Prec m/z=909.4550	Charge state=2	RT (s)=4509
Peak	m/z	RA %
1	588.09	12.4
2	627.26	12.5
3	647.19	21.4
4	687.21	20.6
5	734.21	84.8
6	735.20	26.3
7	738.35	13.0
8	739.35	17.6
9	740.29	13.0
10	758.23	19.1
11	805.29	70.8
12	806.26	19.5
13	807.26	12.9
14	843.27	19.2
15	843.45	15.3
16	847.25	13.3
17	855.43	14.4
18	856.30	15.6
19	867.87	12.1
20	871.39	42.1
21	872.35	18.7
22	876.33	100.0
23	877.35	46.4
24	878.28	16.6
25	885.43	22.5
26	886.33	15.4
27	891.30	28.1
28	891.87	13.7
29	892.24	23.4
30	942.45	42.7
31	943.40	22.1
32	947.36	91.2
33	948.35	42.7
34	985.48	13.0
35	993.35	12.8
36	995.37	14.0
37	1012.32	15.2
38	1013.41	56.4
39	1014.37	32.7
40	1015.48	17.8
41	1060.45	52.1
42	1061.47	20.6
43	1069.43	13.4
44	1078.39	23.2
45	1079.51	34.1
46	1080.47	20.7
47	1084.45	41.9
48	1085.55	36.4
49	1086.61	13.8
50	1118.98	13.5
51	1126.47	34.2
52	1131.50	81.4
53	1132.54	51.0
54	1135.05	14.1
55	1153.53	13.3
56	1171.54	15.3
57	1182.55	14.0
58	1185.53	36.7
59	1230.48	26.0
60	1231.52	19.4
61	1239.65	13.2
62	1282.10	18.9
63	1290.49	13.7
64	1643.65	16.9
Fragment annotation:
- y5, 647.19
- y6, 734.21
- y7, 805.29
- y8, 876.33
- y9, 947.36
- y10, 1060.45
- y11, 1131.50
- y12, 1230.48
- b5, 588.09
- b6, 687.21
- b7, 758.23
- b8, 871.39
- b9, 942.45
- b10, 1013.41
- b11, 1084.45
- b12, 1171.54
- b16, 1643.65
- b10-H2O, 995.37
- b12-H2O, 1153.53
- a8, 843.45
- a10, 985.48
- y6 13C, 735.20
- y7 13C, 806.26
- b8 13C, 872.35
- y8 13C, 877.35
- b9 13C, 943.40
- y9 13C, 948.35
- b10 13C, 1014.37
- y10 13C, 1061.47
- b11 13C, 1085.55
- y11 13C, 1132.54
- y12 13C, 1231.52
Putative peptide: VC[Carbamidomethyl]SQLVALAAASDEDIR - 99%
Modified residues: carbamidomethylation on C2; Molecular formula: C75H128N22O28S; Monoisotopic mass: 1816.8989 Da; Error: -1.9 ppm; Bond coverage: 9 of 16; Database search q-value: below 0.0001; Residues whose order the peaks leave open: V1-L5, D13-I16

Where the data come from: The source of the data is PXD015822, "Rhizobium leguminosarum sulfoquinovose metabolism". Organism of origin: Rhizobium cf. leguminosarum. Sample conditions: material: whole cell lysate; treatment: sulfoquinovose. The sample was digested using trypsin. Spectra from LTQ Orbitrap Elite, fragmentation method CID. Low-resolution MS/MS; allow 0.5 m/z on fragment masses.